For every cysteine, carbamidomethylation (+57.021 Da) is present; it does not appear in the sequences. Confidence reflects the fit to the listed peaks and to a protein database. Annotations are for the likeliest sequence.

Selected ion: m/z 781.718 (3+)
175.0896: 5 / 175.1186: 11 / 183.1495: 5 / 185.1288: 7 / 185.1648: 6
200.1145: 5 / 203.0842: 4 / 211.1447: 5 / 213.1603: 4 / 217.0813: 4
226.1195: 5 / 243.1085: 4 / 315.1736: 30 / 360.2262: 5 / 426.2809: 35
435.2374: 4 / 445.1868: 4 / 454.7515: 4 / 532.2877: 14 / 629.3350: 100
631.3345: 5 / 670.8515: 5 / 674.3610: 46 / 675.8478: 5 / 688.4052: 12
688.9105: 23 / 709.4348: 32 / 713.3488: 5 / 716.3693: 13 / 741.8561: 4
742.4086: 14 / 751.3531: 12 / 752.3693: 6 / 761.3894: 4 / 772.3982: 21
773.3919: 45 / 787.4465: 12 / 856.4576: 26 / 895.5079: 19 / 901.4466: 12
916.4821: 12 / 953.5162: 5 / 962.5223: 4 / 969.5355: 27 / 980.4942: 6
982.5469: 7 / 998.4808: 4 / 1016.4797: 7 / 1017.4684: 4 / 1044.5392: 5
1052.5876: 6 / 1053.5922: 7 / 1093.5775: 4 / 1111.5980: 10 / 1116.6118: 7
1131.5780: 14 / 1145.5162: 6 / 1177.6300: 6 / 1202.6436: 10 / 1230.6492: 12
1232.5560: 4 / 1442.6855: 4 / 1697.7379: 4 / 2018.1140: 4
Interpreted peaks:
- y5, 629.34
- y7, 773.39
- b3, 426.28
- b6, 709.43
- y5^2+, 315.17
- b7, 895.51
- y4, 532.29
- y6, 716.37
- y9, 901.45
- y1, 175.12
- b9, 1111.60
- y10, 1016.48
- b8, 982.55
- y11, 1145.52
- b1, 200.11
- internal LP, 211.14
- internal LP-CO, 183.15
- b9-H2O, 1093.58
- y3, 435.24
- b13-NH3^2+, 741.86
- internal SE, 217.08
- y12, 1232.56
- y10-H2O, 998.48
- b12, 1442.69
Shortlist:
1. [Carbamyl]-RLLPSVWSESEDGAGSPPPYR (confidence 0.99)
PTMs: carbamylation on the N-terminus
Elemental formula: C103H155N29O34
Calculated monoisotopic mass: 2342.1291 Da
Protein: Methyl-CpG-binding domain protein 1 (MBD1, Q9UIS9)
Organism: Homo sapiens
Neutral mass: 2342.132 Da

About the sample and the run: The sample comes from Homo sapiens. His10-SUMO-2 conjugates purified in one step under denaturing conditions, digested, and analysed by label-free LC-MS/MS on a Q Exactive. Experimental condition: strain: U2OS; treatment: hydroxyurea; time: 2 h; extract: His10-SUMO-2 conjugate purification (denaturing). Peptides were generated by digestion with trypsin. Spectra were acquired by HCD fragmentation.